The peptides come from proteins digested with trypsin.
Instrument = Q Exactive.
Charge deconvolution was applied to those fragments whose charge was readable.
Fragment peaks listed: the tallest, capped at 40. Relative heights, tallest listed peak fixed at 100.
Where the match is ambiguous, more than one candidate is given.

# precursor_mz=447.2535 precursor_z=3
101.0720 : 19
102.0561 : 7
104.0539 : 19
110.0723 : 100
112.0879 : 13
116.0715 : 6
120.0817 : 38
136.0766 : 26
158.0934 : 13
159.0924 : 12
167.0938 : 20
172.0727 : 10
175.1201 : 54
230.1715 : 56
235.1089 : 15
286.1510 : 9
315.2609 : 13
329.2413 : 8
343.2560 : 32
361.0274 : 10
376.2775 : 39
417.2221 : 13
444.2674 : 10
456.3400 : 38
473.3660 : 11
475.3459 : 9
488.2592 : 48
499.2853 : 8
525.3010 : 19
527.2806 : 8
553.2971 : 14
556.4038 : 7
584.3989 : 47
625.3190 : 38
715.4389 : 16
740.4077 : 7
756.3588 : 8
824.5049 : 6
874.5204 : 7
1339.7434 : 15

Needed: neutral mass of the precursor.
The neutral mass is 1338.739 Da, from (m/z − 1.00728) × 3.

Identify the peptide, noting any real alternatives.
1. [+229.1629]-ILQMHANQR - 0.99

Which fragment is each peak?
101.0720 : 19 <Q immonium>
102.0561 : 7 <unknown>
104.0539 : 19 <M immonium>
110.0723 : 100 <H immonium>
112.0879 : 13 <R-NH3 immonium>
116.0715 : 6 <unknown>
120.0817 : 38 <unknown>
136.0766 : 26 <unknown>
158.0934 : 13 <y1-NH3>
159.0924 : 12 <unknown>
167.0938 : 20 <unknown>
172.0727 : 10 <unknown>
175.1201 : 54 <y1>
230.1715 : 56 <whole tag>
235.1089 : 15 <unknown>
286.1510 : 9 <y2-NH3>
315.2609 : 13 <a1>
329.2413 : 8 <unknown>
343.2560 : 32 <b1>
361.0274 : 10 <unknown>
376.2775 : 39 <unknown>
417.2221 : 13 <y3>
444.2674 : 10 <unknown>
456.3400 : 38 <b2>
473.3660 : 11 <unknown>
475.3459 : 9 <unknown>
488.2592 : 48 <y4>
499.2853 : 8 <unknown>
525.3010 : 19 <unknown>
527.2806 : 8 <unknown>
553.2971 : 14 <unknown>
556.4038 : 7 <a3>
584.3989 : 47 <b3>
625.3190 : 38 <y5>
715.4389 : 16 <b4>
740.4077 : 7 <unknown>
756.3588 : 8 <y6>
824.5049 : 6 <unknown>
874.5204 : 7 <unknown>
1339.7434 : 15 <precursor>

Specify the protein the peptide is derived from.
Elongation factor G (fusA, Q0K611), residues 363 to 371.